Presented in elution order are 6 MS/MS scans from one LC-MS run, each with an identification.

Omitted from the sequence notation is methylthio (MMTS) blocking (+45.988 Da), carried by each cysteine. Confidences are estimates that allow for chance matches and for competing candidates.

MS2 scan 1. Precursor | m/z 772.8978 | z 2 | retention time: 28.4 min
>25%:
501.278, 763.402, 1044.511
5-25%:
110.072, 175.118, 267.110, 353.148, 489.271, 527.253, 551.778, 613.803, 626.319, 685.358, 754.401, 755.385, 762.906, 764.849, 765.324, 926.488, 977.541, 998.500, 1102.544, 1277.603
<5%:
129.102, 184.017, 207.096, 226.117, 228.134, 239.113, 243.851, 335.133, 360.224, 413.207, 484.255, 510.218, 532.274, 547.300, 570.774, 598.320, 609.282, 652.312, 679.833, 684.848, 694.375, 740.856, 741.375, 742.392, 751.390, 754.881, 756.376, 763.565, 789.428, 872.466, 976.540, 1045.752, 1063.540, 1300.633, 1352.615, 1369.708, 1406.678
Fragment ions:
| m/z | ion |
|---|---|
| 175.118 | y1 |
| 501.278 | y4 |
| 998.500 | y9 |
| 228.134 | b2 |
| 547.300 | b4 |
| 872.466 | b7 |
| 1044.511 | b9 |
| 484.255 | y4-NH3 |
| 1300.633 | y11-NH3 |
| 626.319 | b11-H2O 2+ |
| 226.117 | int PQ |
Possible peptides:
#1 VQYRPVEGDPQTR, 90%
Mass error: +4.4 ppm
Order not shown by the fragments: V1-Q2, Y3-R4, P5-E7, G8-D9, P10-T12

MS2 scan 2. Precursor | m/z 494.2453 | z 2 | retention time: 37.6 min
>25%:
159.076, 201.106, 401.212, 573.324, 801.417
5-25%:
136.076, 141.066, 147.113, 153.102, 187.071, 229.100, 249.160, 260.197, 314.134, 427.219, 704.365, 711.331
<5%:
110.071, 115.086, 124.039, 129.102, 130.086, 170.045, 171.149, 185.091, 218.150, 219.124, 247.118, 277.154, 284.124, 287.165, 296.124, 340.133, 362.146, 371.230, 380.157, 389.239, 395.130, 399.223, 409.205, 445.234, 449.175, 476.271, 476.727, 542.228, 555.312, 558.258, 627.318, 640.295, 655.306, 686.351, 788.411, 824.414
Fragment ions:
| m/z | ion |
|---|---|
| 147.113 | y1 |
| 260.197 | y2 |
| 389.239 | y3 |
| 476.271 | y4 |
| 573.324 | y5 |
| 287.165 | y5 2+ |
| 704.365 | y6 |
| 801.417 | y7 |
| 401.212 | y7 2+ |
| 187.071 | b2 |
| 284.124 | b3 |
| 129.102 | y1-H2O |
| 130.086 | y1-NH3 |
| 371.230 | y3-H2O |
| 555.312 | y5-H2O |
| 686.351 | y6-H2O |
| 159.076 | a2 |
| 185.091 | int PS |
| 201.106 | int PM-CO |
| 229.100 | int PM |
| 296.124 | int PSE-H2O |
| 314.134 | int PSE |
| 427.219 | int PSEL |
| 542.228 | int PMPSE |
Possible peptides:
#1 GEPMPSELK, 99%
Mass error: +1.8 ppm
Protein match: Glyoxylate reductase/hydroxypyruvate reductase (Grhpr, A0A8J8XIM5)
Order not shown by the fragments: G1-E2

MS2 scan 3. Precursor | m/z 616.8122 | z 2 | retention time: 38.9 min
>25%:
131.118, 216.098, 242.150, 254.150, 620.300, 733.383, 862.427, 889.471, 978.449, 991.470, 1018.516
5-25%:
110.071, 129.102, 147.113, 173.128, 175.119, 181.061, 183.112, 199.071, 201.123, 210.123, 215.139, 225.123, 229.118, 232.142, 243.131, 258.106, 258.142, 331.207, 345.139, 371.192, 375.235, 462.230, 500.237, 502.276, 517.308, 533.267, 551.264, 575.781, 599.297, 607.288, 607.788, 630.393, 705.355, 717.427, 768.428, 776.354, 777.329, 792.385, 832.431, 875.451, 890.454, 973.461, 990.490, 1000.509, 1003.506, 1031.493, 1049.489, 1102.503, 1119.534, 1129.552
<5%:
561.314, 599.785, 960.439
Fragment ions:
| m/z | ion |
|---|---|
| 175.119 | y1 |
| 462.230 | y4 |
| 533.267 | y5 |
| 620.300 | y6 |
| 733.383 | y7 |
| 862.427 | y8 |
| 991.470 | y9 |
| 1119.534 | y10 |
| 242.150 | b2 |
| 371.192 | b3 |
| 500.237 | b4 |
| 973.461 | y9-H2O |
| 1102.503 | y10-NH3 |
| 551.264 | y10-H2O 2+ |
| 225.123 | b2-NH3 |
Possible peptides:
#1 LQEELSAATDR, 99%
Mass error: +4.4 ppm
Protein match: RUN and FYVE domain-containing protein 1 (Rufy1, F1LR42)
Order not shown by the fragments: A8-D10

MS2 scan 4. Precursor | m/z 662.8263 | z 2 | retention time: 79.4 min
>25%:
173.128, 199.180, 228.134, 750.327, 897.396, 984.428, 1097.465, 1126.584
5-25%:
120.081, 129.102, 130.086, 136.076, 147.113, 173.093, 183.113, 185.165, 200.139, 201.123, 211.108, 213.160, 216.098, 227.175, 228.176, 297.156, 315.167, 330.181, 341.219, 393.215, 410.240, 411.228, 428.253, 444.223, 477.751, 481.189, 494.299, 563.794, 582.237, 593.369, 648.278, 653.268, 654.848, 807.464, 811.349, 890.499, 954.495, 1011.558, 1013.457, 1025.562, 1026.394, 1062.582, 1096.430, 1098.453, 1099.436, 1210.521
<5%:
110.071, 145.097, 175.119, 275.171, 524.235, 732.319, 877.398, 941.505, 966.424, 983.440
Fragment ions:
| m/z | ion |
|---|---|
| 147.113 | y1 |
| 275.171 | y2 |
| 481.189 | y4 |
| 582.237 | y5 |
| 653.268 | y6 |
| 750.327 | y7 |
| 897.396 | y8 |
| 984.428 | y9 |
| 228.134 | b2 |
| 341.219 | b3 |
| 428.253 | b4 |
| 129.102 | y1-H2O |
| 130.086 | y1-NH3 |
| 732.319 | y7-H2O |
| 966.424 | y9-H2O |
| 211.108 | b2-NH3 |
| 410.240 | b4-H2O |
| 411.228 | b4-NH3 |
| 200.139 | a2 |
| 145.097 | int AT-CO |
| 173.093 | int AT |
| 173.128 | int IS-CO |
| 183.113 | int IS-H2O |
| 201.123 | int IS |
| 297.156 | int NIS-H2O |
| 315.167 | int NIS |
| 120.081 | imm(F) |
Possible peptides:
#1 LNISFPATGCQK, 99%
Mass error: +4.9 ppm
Order not shown by the fragments: L1-N2, G9-C10

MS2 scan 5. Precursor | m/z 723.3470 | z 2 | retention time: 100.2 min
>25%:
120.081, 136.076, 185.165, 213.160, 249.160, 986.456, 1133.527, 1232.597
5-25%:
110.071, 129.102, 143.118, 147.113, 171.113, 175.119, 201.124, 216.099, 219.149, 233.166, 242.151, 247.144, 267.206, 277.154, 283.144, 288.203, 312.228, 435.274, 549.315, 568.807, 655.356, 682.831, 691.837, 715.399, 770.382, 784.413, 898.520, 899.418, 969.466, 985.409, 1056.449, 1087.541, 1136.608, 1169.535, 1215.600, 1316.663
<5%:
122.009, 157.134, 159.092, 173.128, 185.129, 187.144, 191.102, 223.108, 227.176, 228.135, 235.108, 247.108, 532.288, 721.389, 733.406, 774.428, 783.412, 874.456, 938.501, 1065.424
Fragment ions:
| m/z | ion |
|---|---|
| 147.113 | y1 |
| 721.389 | y6 |
| 985.409 | y8 |
| 1056.449 | y9 |
| 1169.535 | y10 |
| 277.154 | b2 |
| 129.102 | y1-H2O |
| 249.160 | a2 |
| 120.081 | imm(F) |
| 136.076 | imm(Y) |
Possible peptides:
#1 YLLADCNEAFIK, 90%
Mass error: +4.4 ppm
Protein match: RAD21 homolog (S. pombe) (Rad21, A0A8I6ANZ0)
Order not shown by the fragments: Y1-L2, D5-C6, N7-I11

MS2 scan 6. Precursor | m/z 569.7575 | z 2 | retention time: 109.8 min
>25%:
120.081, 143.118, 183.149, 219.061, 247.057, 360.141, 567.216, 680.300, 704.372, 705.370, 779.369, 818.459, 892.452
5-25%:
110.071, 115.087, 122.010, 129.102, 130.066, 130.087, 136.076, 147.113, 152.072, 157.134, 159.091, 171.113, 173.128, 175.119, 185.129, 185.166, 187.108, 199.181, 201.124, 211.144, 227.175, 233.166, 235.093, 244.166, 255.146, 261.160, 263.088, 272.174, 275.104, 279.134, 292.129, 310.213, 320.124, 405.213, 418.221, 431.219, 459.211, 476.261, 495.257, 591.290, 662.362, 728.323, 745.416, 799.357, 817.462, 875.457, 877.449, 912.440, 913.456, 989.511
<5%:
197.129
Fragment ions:
| m/z | ion |
|---|---|
| 175.119 | y1 |
| 418.221 | y3 |
| 567.216 | y4 |
| 680.300 | y5 |
| 779.369 | y6 |
| 892.452 | y7 |
| 989.511 | y8 |
| 495.257 | y8 2+ |
| 247.057 | b2 |
| 360.141 | b3 |
| 459.211 | b4 |
| 122.010 | a1 |
| 219.061 | a2 |
| 310.213 | int PIV |
| 159.091 | imm(W) |
Possible peptides:
#1 CPIVLCGWR, 99%
Mass error: +4.3 ppm
Protein match: tRNA (cytosine(34)-C(5))-methyltransferase (Nsun2, D4A3S8)
Order not shown by the fragments: G7-W8

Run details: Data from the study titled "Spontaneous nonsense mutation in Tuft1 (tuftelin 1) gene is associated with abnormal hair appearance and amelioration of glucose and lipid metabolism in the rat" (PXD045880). The sample originates from Rattus norvegicus. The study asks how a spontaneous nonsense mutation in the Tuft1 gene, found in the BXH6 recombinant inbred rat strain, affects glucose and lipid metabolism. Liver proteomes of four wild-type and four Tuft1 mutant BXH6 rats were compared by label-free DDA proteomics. Conditions of this sample: strain: BXH6 recombinant inbred; material: liver; genotype: wild type. The digesting enzyme was trypsin. MS2 spectra: HCD, acquired on Orbitrap Exploris 480.